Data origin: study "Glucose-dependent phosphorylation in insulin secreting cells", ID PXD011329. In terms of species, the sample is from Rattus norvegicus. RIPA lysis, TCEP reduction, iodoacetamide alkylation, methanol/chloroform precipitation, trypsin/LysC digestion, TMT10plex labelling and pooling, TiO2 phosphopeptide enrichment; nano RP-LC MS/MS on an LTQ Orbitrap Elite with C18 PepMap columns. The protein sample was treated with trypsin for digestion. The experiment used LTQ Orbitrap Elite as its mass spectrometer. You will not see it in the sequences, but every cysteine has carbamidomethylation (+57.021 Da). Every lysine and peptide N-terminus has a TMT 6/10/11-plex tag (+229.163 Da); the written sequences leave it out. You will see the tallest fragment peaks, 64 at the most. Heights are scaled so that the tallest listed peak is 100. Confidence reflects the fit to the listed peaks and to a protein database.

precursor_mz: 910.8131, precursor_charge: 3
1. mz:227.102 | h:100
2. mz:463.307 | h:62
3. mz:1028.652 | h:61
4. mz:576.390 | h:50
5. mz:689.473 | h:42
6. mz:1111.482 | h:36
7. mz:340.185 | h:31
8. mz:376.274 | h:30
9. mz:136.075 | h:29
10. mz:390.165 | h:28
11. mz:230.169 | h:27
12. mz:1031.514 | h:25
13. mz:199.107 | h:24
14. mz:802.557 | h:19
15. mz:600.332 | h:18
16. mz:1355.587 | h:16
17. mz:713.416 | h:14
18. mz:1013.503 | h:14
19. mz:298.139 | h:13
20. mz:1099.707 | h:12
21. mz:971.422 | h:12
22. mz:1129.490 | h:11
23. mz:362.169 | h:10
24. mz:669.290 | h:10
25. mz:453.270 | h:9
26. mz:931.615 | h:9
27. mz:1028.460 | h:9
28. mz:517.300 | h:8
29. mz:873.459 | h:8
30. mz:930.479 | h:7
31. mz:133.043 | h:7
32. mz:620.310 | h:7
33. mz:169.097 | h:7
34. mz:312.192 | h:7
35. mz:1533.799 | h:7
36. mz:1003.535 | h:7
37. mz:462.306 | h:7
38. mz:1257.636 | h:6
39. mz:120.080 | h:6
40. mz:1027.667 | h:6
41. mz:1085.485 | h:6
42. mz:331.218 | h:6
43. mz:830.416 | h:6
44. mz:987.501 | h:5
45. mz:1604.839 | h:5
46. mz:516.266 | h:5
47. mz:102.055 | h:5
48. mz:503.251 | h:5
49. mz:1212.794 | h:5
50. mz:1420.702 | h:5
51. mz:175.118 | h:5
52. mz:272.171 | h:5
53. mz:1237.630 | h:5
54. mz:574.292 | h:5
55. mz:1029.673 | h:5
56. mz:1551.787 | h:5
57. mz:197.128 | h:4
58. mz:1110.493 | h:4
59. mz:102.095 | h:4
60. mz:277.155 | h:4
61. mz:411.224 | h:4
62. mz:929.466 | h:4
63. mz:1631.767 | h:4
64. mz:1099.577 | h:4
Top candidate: TWT[Phospho]LCGTPEYLAPEIILSK, confident
Elemental formula: C117[13C]8H199N24[15N]2O37PS
Theoretical neutral mass: 2729.4157 Da
Explained intensity: 77%
Backbone bonds with an ion: 11 of 18
Residues whose order the peaks leave open: T3-C5, G6-T7, P8-E9, Y10-A12, P13-E14
Marked peaks:
1. mz:227.102 | h:100 | assignment:internal-PE
2. mz:463.307 | h:62 | assignment:y2
3. mz:1028.652 | h:61 | assignment:y7
4. mz:576.390 | h:50 | assignment:y3
5. mz:689.473 | h:42 | assignment:y4
6. mz:1111.482 | h:36 | assignment:b7-H2O
7. mz:340.185 | h:31 | assignment:internal-PEI
8. mz:376.274 | h:30 | assignment:y1
9. mz:136.075 | h:29 | assignment:immonium Y
10. mz:390.165 | h:28 | assignment:internal-PEY
11. mz:230.169 | h:27 | assignment:intact tag
12. mz:1031.514 | h:25 | assignment:b7-H3PO4
13. mz:199.107 | h:24 | assignment:internal-TP
14. mz:802.557 | h:19 | assignment:y5
15. mz:600.332 | h:18 | assignment:b3-H3PO4
16. mz:1355.587 | h:16 | assignment:b9
17. mz:713.416 | h:14 | assignment:b4-H3PO4
18. mz:1013.503 | h:14 | assignment:none
19. mz:298.139 | h:13 | assignment:internal-APE
20. mz:1099.707 | h:12 | assignment:none
21. mz:971.422 | h:12 | assignment:b5
22. mz:1129.490 | h:11 | assignment:b7
23. mz:362.169 | h:10 | assignment:none
24. mz:669.290 | h:10 | assignment:none
25. mz:453.270 | h:9 | assignment:internal-PEII
26. mz:931.615 | h:9 | assignment:none
27. mz:1028.460 | h:9 | assignment:none
28. mz:517.300 | h:8 | assignment:b2
29. mz:873.459 | h:8 | assignment:none
30. mz:930.479 | h:7 | assignment:b6-H3PO4
31. mz:133.043 | h:7 | assignment:immonium C(cam)
32. mz:620.310 | h:7 | assignment:none
33. mz:169.097 | h:7 | assignment:internal-AP
34. mz:312.192 | h:7 | assignment:none
35. mz:1533.799 | h:7 | assignment:none
36. mz:1003.535 | h:7 | assignment:none
37. mz:462.306 | h:7 | assignment:none
38. mz:1257.636 | h:6 | assignment:none
39. mz:120.080 | h:6 | assignment:none
40. mz:1027.667 | h:6 | assignment:none
41. mz:1085.485 | h:6 | assignment:none
42. mz:331.218 | h:6 | assignment:b1
43. mz:830.416 | h:6 | assignment:none
44. mz:987.501 | h:5 | assignment:none
45. mz:1604.839 | h:5 | assignment:none
46. mz:516.266 | h:5 | assignment:none
47. mz:102.055 | h:5 | assignment:immonium E
48. mz:503.251 | h:5 | assignment:internal-PEYL
49. mz:1212.794 | h:5 | assignment:none
50. mz:1420.702 | h:5 | assignment:none
51. mz:175.118 | h:5 | assignment:none
52. mz:272.171 | h:5 | assignment:none
53. mz:1237.630 | h:5 | assignment:none
54. mz:574.292 | h:5 | assignment:none
55. mz:1029.673 | h:5 | assignment:none
56. mz:1551.787 | h:5 | assignment:none
57. mz:197.128 | h:4 | assignment:none
58. mz:1110.493 | h:4 | assignment:none
59. mz:102.095 | h:4 | assignment:none
60. mz:277.155 | h:4 | assignment:internal-YL
61. mz:411.224 | h:4 | assignment:internal-LAPE
62. mz:929.466 | h:4 | assignment:none
63. mz:1631.767 | h:4 | assignment:none
64. mz:1099.577 | h:4 | assignment:none